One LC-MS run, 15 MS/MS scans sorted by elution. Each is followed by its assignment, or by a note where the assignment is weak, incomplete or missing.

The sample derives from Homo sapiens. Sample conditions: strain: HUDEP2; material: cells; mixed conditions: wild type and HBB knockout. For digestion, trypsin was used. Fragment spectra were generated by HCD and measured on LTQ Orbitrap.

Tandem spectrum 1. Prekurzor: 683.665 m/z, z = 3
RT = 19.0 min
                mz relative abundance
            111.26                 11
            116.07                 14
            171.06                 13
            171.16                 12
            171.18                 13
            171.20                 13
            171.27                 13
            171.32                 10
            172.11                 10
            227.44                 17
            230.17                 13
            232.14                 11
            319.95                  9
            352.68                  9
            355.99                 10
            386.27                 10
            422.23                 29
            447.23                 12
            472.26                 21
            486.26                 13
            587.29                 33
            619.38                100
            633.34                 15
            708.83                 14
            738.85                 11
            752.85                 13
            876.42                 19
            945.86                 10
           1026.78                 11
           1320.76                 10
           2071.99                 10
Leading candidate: [+229.1629]-RPSGSEQSDNESVQSGR 0.90
Ion assignments: b(9)++ (587.29); b(6)++ (422.23); y(8) (876.42); y(6) (633.34); b(11)++ (708.83); b(7)++ (486.26); whole tag (230.17); y(4) (447.23); y(2) (232.14); b(1) (386.27)

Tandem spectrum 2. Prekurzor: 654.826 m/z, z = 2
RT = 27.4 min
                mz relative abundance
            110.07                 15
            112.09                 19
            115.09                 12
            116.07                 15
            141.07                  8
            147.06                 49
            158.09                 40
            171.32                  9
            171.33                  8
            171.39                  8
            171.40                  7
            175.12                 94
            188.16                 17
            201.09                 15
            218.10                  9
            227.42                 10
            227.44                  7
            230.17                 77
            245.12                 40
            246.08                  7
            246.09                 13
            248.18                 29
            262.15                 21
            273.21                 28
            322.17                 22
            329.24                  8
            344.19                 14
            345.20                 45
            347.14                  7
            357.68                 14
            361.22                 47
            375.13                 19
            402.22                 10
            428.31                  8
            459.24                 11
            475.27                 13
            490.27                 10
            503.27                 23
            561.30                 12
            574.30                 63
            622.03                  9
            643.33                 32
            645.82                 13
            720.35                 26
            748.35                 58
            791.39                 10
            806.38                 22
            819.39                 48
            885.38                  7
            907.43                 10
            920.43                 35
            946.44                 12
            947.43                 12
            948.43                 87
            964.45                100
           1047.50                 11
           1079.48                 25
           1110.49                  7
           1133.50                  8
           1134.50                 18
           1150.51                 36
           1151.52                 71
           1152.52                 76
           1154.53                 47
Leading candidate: [+229.1629]-DGTAC[+71.0371]AEVSR 0.90
Ion assignments: y(9) (964.45); y(1) (175.12); b(7) (948.43); whole tag (230.17); b(4) (574.30); b(5) (748.35); b(6) (819.39); y(3) (361.22); b(1) (345.20); y(2)-NH3 (245.12); y(1)-NH3 (158.09); a(7) (920.43); a(5) (720.35); b(3) (503.27); y(7) (806.38); y(2) (262.15); Imm-R-NH3 (112.09); int C[+71.0371]AE (375.13); int AE (201.09); y(3)-NH3 (344.19); precursor-H2O++ (645.82); int AC[+71.0371] (246.09); a(3) (475.27); y(5) (561.30); y(9)-NH3 (947.43); y(9)-H2O (946.44); b(8) (1047.50); y(8) (907.43); y(4) (490.27); b(2) (402.22); a(6) (791.39); int AC[+71.0371]-CO (218.10); int TAC[+71.0371] (347.14)

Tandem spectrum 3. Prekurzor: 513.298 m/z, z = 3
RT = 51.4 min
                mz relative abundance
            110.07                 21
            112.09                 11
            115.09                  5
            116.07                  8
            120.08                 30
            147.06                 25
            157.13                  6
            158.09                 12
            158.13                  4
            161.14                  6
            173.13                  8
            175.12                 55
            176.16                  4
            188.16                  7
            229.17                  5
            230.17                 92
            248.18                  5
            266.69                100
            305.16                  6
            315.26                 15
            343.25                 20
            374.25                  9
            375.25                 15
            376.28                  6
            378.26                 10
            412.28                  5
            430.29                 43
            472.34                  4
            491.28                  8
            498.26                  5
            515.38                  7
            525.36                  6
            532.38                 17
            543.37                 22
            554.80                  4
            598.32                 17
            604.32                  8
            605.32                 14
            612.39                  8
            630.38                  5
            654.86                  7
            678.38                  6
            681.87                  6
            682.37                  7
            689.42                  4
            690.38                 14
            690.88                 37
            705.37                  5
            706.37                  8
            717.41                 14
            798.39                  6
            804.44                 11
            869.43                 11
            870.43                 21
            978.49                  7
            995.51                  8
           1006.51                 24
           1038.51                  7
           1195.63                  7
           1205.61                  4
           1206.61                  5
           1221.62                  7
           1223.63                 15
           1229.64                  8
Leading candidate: [+229.1629]-ISIC[+71.0371]SSDK[+229.1629]R 0.90
Ion assignments: y(2)++ (266.69); whole tag (230.17); y(1) (175.12); b(2) (430.29); b(7) (1006.51); b(3) (543.37); b(1) (343.25); y(8)++ (598.32); y(2) (532.38); a(1) (315.26); b(4) (717.41); y(1)-NH3 (158.09); b(5) (804.44); Imm-R-NH3 (112.09); y(6) (995.51); a(3) (515.38); y(6)-NH3 (978.49); y(8) (1195.63); b(3)-H2O (525.36); b(2)-H2O (412.28); y(6)++ (498.26); y(3)-NH3 (630.38); y(7)++ (554.80); a(4) (689.42)

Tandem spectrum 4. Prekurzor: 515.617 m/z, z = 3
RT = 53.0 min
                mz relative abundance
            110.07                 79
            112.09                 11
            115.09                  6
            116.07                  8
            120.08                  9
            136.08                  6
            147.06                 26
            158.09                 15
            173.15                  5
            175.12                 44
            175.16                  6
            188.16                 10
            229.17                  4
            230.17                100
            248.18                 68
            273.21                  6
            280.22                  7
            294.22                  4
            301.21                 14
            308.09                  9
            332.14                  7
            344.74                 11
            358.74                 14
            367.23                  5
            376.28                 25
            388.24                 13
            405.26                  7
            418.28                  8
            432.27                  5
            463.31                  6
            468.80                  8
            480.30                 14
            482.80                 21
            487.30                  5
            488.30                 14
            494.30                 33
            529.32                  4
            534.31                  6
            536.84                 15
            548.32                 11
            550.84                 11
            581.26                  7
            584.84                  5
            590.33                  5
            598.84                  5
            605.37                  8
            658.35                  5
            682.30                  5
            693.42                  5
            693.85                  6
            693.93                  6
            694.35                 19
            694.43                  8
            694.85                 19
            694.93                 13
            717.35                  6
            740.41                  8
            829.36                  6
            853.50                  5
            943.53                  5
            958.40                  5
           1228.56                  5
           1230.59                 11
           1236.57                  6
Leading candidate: [+229.1629]-K[+229.1629]EFTMTC[+71.0371]R 0.90
Ion assignments: whole tag (230.17); y(1) (175.12); b(4)++ (482.80); y(1)-NH3 (158.09); b(2)++ (358.74); Imm-R-NH3 (112.09); b(5)++ (548.32); Imm-F (120.08); y(4) (581.26); y(2)-NH3 (332.14); y(6) (829.36); y(5) (682.30); b(3)++ (432.27); y(7) (958.40); b(6)-NH3++ (590.33); b(6)++ (598.84); b(1)++ (294.22)

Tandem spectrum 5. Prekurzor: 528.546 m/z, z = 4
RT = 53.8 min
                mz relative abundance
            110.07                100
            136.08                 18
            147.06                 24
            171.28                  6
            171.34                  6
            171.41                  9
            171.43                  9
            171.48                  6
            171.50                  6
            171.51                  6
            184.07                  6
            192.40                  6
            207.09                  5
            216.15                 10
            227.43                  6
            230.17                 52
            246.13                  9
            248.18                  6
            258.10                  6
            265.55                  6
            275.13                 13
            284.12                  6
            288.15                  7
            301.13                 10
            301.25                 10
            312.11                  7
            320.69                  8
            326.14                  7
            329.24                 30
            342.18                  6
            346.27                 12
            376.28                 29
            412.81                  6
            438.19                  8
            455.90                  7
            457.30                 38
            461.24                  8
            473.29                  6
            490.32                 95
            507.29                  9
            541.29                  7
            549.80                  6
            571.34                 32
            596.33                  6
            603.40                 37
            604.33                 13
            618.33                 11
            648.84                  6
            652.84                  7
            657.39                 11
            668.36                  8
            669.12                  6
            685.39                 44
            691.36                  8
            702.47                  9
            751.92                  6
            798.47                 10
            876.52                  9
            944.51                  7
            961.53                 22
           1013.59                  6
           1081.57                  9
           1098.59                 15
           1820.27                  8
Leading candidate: [+229.1629]-VQNNLYHHC[+71.0371]VINK[+229.1629] 0.90
Ion assignments: Imm-H (110.07); y(2) (490.32); whole tag (230.17); b(4) (685.39); b(2) (457.30); y(3) (603.40); b(3) (571.34); b(1) (329.24); y(1) (376.28); b(6) (961.53); Imm-Y (136.08); b(7) (1098.59); int HH (275.13); b(8)++ (618.33); a(4) (657.39); b(5) (798.47); int YH (301.13); a(1) (301.25); y(6)++ (507.29); y(5) (876.52); b(7)-NH3 (1081.57); y(4) (702.47); int YHH (438.19); b(4)-NH3 (668.36); int HC[+71.0371] (312.11); b(11)+++ (541.29); b(6)-NH3 (944.51); int HC[+71.0371]-CO (284.12); y(2)-NH3 (473.29); b(7)++ (549.80); y(6) (1013.59); y(8)-NH3++ (648.84)

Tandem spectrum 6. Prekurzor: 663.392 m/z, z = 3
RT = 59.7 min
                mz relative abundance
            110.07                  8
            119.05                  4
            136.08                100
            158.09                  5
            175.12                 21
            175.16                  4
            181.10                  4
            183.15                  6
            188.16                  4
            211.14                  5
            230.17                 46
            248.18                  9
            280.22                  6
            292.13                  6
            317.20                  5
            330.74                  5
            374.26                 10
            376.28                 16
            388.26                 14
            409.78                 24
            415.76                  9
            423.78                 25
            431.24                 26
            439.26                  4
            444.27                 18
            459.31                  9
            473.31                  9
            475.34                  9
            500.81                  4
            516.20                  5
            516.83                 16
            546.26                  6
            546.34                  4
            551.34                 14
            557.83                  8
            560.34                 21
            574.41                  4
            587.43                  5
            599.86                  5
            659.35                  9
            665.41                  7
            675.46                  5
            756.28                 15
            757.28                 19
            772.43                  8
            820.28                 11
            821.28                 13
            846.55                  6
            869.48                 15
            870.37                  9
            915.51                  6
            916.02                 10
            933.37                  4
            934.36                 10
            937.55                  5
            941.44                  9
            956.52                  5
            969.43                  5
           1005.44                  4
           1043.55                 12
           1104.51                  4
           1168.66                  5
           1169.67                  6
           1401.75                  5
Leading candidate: [+229.1629]-K[+229.1629]TSAVSSPLLDQQR 0.99
Ion assignments: whole tag (230.17); y(3) (431.24); b(4)++ (423.78); b(7)++ (560.34); y(1) (175.12); b(6)++ (516.83); y(7) (869.48); b(3)++ (388.26); b(7)-H2O++ (551.34); y(9) (1043.55); b(5)++ (473.31); y(5) (659.35); y(6) (772.43); b(9)++ (665.41); y(4) (546.26); b(4) (846.55); y(1)-NH3 (158.09); b(1) (587.43); y(8) (956.52); b(8)-H2O++ (599.86); int PLLD (439.26)

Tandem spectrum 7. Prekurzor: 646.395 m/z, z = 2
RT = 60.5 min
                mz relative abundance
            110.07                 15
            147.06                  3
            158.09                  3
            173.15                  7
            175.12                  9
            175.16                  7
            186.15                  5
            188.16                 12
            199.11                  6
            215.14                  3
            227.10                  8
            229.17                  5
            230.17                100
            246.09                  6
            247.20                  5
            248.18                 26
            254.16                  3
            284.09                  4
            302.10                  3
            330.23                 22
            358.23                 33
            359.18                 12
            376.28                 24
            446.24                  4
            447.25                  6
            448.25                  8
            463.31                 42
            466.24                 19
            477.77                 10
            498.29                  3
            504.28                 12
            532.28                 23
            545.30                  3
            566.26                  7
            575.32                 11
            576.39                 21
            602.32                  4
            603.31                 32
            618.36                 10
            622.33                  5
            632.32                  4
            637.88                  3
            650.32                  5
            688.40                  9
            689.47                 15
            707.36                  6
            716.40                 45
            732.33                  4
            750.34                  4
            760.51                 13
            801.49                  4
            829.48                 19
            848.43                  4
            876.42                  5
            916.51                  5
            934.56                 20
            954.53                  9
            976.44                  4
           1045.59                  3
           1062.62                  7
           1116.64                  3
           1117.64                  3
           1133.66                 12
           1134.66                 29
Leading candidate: [+229.1629]-QC[+71.0371]ALISK[+229.1629] 0.80; or [+229.1629]-QC[+71.0371]ALLSK[+229.1629] 0.05
Leucine and isoleucine cannot be told apart here.
Ion assignments, taking the likeliest candidate: whole tag (230.17); b(4) (716.40); y(2) (463.31); b(1) (358.23); b(3) (603.31); y(1) (376.28); b(2) (532.28); a(1) (330.23); y(3) (576.39); y(6) (934.56); b(5) (829.48); y(4) (689.47); y(5) (760.51); int C[+71.0371]AL (359.18); a(2) (504.28); a(3) (575.32); a(4) (688.40); int C[+71.0371]A (246.09); b(6) (916.51); a(5) (801.49); precursor-NH3++ (637.88)

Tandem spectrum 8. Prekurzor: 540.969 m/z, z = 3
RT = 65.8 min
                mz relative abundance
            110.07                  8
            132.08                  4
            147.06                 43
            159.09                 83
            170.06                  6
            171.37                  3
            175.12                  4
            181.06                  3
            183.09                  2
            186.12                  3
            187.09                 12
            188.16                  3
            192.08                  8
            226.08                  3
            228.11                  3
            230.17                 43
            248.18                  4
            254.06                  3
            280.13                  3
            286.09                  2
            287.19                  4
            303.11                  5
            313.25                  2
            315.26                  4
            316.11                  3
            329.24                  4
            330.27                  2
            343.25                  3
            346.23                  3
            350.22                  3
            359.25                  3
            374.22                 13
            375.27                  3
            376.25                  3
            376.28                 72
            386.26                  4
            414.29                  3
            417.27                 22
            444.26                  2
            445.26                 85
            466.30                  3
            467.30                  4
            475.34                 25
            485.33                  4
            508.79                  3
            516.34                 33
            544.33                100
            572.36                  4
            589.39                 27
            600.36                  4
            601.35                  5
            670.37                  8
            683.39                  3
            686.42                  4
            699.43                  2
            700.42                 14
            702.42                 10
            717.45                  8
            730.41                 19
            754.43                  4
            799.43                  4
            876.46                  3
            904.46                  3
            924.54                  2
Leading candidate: [+229.1629]-GSAVWC[+71.0371]QNVK[+229.1629] 0.90
Ion assignments: b(4) (544.33); b(3) (445.26); Imm-W (159.09); y(1) (376.28); whole tag (230.17); a(4) (516.34); y(3) (589.39); y(2) (475.34); a(3) (417.27); b(5) (730.41); y(4)-NH3 (700.42); b(2) (374.22); a(5) (702.42); y(4) (717.45); int C[+71.0371]Q (303.11); y(3)-NH3 (572.36); b(1) (287.19); a(2) (346.23); a(6) (876.46); b(6) (904.46); y(1)-NH3 (359.25); y(4)-H2O (699.43)

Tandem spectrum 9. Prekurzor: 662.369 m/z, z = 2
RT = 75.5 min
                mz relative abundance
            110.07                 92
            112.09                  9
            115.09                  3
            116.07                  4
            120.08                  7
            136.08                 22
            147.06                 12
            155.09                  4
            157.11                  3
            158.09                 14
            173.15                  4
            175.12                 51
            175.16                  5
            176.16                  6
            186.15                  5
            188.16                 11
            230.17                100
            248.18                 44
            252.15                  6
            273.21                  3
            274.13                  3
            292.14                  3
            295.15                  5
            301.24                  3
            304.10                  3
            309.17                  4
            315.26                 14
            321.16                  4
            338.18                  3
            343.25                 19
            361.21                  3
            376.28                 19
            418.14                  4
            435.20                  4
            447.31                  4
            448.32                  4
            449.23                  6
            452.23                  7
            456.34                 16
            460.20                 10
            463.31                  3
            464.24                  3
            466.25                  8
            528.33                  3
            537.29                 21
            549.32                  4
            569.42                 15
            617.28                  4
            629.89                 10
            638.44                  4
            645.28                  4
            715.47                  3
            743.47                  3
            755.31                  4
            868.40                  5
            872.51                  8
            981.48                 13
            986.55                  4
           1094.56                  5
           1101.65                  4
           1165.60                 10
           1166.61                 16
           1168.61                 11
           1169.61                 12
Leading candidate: [+229.1629]-ILLC[+71.0371]ENYR 0.90
Ion assignments: whole tag (230.17); y(1) (175.12); Imm-Y (136.08); b(1) (343.25); b(2) (456.34); b(3) (569.42); y(1)-NH3 (158.09); a(1) (315.26); y(7) (981.48); Imm-R-NH3 (112.09); b(5) (872.51); y(3) (452.23); y(6) (868.40); y(3)-NH3 (435.20); b(6) (986.55); y(2)-NH3 (321.16); int C[+71.0371]EN (418.14); y(5) (755.31); b(4) (743.47); a(4) (715.47); y(1)-H2O (157.11); y(2) (338.18)

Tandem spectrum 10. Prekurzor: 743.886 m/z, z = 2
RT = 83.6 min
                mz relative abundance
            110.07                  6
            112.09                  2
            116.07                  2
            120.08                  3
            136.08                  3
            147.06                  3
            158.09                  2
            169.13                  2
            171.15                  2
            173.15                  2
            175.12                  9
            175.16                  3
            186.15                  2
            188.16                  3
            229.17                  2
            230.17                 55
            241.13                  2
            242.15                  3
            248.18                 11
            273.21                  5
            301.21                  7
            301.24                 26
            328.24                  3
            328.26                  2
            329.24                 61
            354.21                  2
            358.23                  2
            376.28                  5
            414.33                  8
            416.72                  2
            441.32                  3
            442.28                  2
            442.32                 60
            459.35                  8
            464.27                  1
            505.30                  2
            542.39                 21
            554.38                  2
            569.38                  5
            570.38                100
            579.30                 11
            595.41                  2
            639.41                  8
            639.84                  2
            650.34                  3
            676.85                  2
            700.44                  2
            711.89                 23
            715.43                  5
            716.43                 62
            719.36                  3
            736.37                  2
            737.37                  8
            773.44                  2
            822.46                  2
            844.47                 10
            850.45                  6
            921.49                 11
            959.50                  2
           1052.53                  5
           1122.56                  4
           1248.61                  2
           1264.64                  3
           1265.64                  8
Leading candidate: [+229.1629]-AYDASLAMLM[+15.9949]R 0.85; or [+229.1629]-AYDASLAM[+15.9949]LMR 0.05
The peaks do not settle the modification site.
Ion assignments, taking the likeliest candidate: whole tag (230.17); precursor-CH4SO++ (711.89); b(7) (921.49); b(3) (579.30); y(8)-CH4SO (844.47); y(1) (175.12); b(5) (737.37); b(1) (301.21); b(6) (850.45); a(1) (273.21); b(8) (1052.53); y(10)-CH4SO (1122.56); b(4) (650.34); b(5)-H2O (719.36); Imm-Y (136.08); y(1)-NH3 (158.09); Imm-R-NH3 (112.09); y(9)-CH4SO (959.50); y(7)-CH4SO (773.44); a(6) (822.46); b(2) (464.27)

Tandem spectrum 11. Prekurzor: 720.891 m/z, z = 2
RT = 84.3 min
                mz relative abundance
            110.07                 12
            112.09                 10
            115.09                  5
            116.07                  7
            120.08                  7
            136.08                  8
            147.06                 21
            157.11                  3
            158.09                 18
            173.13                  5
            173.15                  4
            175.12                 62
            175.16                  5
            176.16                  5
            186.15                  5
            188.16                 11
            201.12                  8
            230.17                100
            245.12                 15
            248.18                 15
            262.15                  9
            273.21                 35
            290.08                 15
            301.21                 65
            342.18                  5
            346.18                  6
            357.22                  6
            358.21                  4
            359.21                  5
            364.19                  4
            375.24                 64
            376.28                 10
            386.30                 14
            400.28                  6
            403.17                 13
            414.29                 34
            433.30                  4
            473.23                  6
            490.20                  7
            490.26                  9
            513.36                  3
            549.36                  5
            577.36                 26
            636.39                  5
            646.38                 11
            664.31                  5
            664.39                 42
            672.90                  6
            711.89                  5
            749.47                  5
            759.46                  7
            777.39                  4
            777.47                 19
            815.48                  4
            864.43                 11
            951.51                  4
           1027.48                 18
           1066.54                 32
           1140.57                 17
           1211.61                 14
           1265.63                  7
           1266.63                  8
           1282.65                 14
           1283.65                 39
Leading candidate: [+229.1629]-AIYSLC[+71.0371]DLSR 0.90
Ion assignments: whole tag (230.17); b(1) (301.21); y(3) (375.24); y(1) (175.12); b(4) (664.39); a(1) (273.21); b(2) (414.29); b(7) (1066.54); b(3) (577.36); b(5) (777.47); y(1)-NH3 (158.09); y(8) (1027.48); y(9) (1140.57); y(2)-NH3 (245.12); int C[+71.0371]D (290.08); a(2) (386.30); int LC[+71.0371]D (403.17); b(4)-H2O (646.38); y(7) (864.43); Imm-R-NH3 (112.09); y(2) (262.15); y(4) (490.26); Imm-Y (136.08); int SL (201.12); int SLC[+71.0371]D (490.20); b(5)-H2O (759.46); y(3)-H2O (357.22); y(4)-NH3 (473.23); int IYS-H2O (346.18); a(5) (749.47); precursor-H2O++ (711.89); int SL-CO (173.13); a(3) (549.36); y(5) (664.31); a(4) (636.39); int IYS (364.19); y(6) (777.39); y(3)-NH3 (358.21); b(6) (951.51); y(1)-H2O (157.11)

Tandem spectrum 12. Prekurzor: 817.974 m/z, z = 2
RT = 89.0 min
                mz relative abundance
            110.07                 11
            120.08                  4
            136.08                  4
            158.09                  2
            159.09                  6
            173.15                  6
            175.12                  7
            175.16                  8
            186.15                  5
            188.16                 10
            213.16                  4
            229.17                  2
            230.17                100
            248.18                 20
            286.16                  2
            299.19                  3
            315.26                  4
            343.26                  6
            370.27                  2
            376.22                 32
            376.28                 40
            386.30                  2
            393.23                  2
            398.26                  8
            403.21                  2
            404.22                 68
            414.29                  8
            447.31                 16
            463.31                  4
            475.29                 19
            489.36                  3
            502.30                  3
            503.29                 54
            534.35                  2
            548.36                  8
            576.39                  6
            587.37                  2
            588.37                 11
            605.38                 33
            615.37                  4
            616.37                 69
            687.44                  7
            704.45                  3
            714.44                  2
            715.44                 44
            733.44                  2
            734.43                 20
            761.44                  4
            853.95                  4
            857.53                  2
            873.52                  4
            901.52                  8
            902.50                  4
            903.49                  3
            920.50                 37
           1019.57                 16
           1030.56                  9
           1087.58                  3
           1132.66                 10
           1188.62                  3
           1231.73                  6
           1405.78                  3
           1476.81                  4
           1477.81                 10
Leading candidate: [+229.1629]-C[+71.0371]VLVWEGTAK[+229.1629] 0.90
Ion assignments: whole tag (230.17); b(3) (616.37); b(1) (404.22); b(2) (503.29); b(4) (715.44); y(1) (376.28); y(6) (920.50); y(4) (605.38); a(1) (376.22); y(5) (734.43); a(2) (475.29); y(2) (447.31); y(7) (1019.57); a(3) (588.37); y(8) (1132.66); b(6) (1030.56); b(5) (901.52); y(3) (548.36); a(4) (687.44); Imm-W (159.09); y(9) (1231.73); a(5) (873.52); int VL (213.16); b(8) (1188.62); b(7) (1087.58); y(4)-H2O (587.37); int VW (286.16)

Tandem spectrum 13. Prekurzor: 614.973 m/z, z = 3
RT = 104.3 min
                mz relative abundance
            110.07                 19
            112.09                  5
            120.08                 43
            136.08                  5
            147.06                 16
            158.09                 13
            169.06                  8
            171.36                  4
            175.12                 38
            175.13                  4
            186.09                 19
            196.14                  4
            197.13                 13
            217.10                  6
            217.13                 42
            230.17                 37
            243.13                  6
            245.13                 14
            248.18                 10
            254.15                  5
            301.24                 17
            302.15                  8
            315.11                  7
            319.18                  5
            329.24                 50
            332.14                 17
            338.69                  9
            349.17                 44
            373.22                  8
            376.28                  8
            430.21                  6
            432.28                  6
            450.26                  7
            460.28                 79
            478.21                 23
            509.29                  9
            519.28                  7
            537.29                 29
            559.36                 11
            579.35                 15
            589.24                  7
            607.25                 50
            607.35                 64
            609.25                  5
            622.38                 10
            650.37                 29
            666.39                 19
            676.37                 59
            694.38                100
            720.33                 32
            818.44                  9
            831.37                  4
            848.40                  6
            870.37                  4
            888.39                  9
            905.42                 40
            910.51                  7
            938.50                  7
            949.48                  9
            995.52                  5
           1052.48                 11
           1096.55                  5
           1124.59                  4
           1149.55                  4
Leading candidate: [+229.1629]-VMFSPFGQIEEC[+71.0371]R 0.90
Ion assignments: b(4) (694.38); b(2) (460.28); b(3) (607.35); b(4)-H2O (676.37); b(1) (329.24); y(4) (607.25); y(2) (349.17); Imm-F (120.08); int PF-CO (217.13); y(7) (905.42); y(1) (175.12); whole tag (230.17); y(5) (720.33); y(3) (478.21); int GQ (186.09); a(4) (666.39); a(1) (301.24); y(2)-NH3 (332.14); a(3) (579.35); int PF (245.13); y(1)-NH3 (158.09); y(8) (1052.48); y(7)-NH3 (888.39); int PFG (302.15); a(6) (910.51); y(4)-H2O (589.24); b(6) (938.50); int IE (243.13); y(6) (848.40); a(2) (432.28); int PFGQ (430.21); Imm-R-NH3 (112.09); b(7) (995.52); y(6)-NH3 (831.37); y(9) (1149.55)

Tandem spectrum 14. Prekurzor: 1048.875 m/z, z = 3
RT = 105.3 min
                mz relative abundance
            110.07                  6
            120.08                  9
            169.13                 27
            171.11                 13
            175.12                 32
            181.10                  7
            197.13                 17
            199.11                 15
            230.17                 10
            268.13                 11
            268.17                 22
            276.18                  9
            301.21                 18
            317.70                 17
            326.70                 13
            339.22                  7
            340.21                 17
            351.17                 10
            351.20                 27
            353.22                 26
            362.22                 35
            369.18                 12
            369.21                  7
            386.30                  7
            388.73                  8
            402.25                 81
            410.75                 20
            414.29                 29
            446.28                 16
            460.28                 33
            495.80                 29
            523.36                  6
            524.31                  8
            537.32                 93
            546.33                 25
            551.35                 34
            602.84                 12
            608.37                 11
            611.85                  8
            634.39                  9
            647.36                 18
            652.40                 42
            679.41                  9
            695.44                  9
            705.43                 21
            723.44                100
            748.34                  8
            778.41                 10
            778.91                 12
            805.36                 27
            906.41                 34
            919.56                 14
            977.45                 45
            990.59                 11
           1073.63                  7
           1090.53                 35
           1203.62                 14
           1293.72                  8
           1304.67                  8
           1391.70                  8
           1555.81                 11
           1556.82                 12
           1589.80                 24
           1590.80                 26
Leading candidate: [+229.1629]-AIHTAPVATMAFDPTSTLLATGGC[+71.0371]DGAVR 0.90
Ion assignments: b(5) (723.44); b(9)-H2O++ (537.32); y(4) (402.25); y(10) (977.45); b(4) (652.40); y(11) (1090.53); b(5)++ (362.22); b(3) (551.35); y(9) (906.41); b(7)++ (460.28); y(1) (175.12); b(2) (414.29); b(8)++ (495.80); y(8) (805.36); int PV-CO (169.13); y(16) 13C (1590.80); b(5)-H2O++ (353.22); b(9)++ (546.33); y(16) (1589.80); int APV (268.17); b(5)-H2O (705.43); b(6)++ (410.75); b(11)++ (647.36); b(1) (301.21); int PV (197.13); b(4)-H2O++ (317.70); int PT (199.11); b(7) (919.56); y(12) (1203.62); b(4)++ (326.70); int VA (171.11); b(13) 13C (1556.82); b(10)-H2O++ (602.84); b(13)++ 13C (778.91); b(8) (990.59); b(13) (1555.81); whole tag (230.17); b(13)++ (778.41); Imm-F (120.08); b(4)-H2O (634.39); b(3)++ (276.18); a(5) (695.44); y(13) (1304.67); y(7) (748.34); b(10)++ (611.85); y(14) (1391.70); b(11) (1293.72); int TAPV (369.21); a(2) (386.30); int PT-H2O (181.10); b(9)-H2O (1073.63); Imm-H (110.07); a(3) (523.36)

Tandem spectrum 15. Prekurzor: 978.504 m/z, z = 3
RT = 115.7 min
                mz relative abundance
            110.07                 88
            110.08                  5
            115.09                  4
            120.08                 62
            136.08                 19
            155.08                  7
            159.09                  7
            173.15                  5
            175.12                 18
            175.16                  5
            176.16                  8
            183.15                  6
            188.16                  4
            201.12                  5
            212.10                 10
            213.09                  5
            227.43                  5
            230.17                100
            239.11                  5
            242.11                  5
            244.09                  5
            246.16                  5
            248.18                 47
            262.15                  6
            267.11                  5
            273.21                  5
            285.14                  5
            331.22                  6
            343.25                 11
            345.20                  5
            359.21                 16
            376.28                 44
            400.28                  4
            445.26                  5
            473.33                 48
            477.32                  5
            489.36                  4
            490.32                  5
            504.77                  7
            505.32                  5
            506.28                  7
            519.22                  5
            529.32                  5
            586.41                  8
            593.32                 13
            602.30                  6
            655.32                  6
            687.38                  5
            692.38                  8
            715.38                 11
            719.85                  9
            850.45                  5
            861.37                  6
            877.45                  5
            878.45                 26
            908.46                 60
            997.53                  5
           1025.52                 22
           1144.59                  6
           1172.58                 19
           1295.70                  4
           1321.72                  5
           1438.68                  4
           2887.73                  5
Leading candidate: [+229.1629]-DQELYFFHELSPGSC[+71.0371]FFLPK[+229.1629] 0.90
Ion assignments: whole tag (230.17); Imm-H (110.07); Imm-F (120.08); y(2) (473.33); y(1) (376.28); b(5) (878.45); b(6) (1025.52); Imm-Y (136.08); b(7) (1172.58); b(4) (715.38); b(9)++ (719.85); y(3) (586.41); int PG (155.08); b(8)++ (655.32); b(3) (602.30); a(7) (1144.59); a(5) (850.45); int SPG (242.11); int HE-CO (239.11); int LS (201.12); b(1) (345.20); a(2) (445.26); int FH (285.14); int HE (267.11); a(6) (997.53); y(9) (1295.70); b(9) (1438.68)